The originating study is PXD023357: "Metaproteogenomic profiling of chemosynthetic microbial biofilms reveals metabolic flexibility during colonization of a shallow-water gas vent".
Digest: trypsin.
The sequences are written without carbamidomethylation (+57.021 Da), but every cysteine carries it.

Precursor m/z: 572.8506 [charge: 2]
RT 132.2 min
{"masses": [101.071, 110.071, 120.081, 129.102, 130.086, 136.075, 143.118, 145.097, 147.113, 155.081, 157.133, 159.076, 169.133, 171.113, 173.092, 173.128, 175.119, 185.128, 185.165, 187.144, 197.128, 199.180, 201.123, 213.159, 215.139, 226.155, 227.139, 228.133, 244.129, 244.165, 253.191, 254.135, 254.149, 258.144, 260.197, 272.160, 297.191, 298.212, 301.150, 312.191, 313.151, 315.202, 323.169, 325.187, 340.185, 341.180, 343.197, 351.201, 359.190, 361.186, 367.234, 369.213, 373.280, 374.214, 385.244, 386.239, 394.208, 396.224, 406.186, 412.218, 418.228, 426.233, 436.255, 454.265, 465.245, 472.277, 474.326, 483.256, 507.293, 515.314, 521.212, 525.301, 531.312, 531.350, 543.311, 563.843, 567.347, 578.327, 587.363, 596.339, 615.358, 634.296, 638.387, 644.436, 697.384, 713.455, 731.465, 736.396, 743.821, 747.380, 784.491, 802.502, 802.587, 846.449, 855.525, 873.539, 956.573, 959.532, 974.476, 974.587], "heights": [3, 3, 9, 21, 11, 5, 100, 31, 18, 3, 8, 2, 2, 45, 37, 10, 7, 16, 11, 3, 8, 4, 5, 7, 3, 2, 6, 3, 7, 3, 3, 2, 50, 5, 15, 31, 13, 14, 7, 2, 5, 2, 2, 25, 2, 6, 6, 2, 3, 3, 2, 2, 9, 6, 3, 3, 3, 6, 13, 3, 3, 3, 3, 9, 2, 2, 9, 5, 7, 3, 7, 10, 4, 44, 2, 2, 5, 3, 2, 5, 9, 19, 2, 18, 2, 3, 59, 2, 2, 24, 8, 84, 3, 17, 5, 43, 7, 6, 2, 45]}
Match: GITAASIGTLLK
Est. probability: 0.50
Lower-ranked matches: GITAASIGTILK - 0.50
I/L variants: identical fragment masses.
Explained peaks under the best match:
a2 143.118
y8 802.502
y7 731.465
b3-H2O 254.149
b2 171.113
y10 974.587
y5 531.350
y9 873.539
internal TA 173.092
internal TA-CO 145.097
b3 272.160
b4-H2O 325.187
y1-H2O 129.102
y6 644.436
y1 147.113
y2 260.197
y1-NH3 130.086
internal SI-CO 173.128
y3 373.280
y4 474.326
y8-H2O 784.491
internal IT-H2O 197.128
internal TAA 244.129
y10-H2O 956.573
b4 343.197
b5-H2O 396.224
internal SIG 258.144
internal SI 201.123
b6-H2O 483.256
b7-H2O 596.339
y9-H2O 855.525
internal SIGT 359.190
internal TA-H2O 155.081
internal IT-CO 187.144
y7-H2O 713.455
internal IT 215.139
a3 244.165
internal IGTL 385.244
parent-H2O²⁺ 563.843
internal AS 159.076
a4 315.202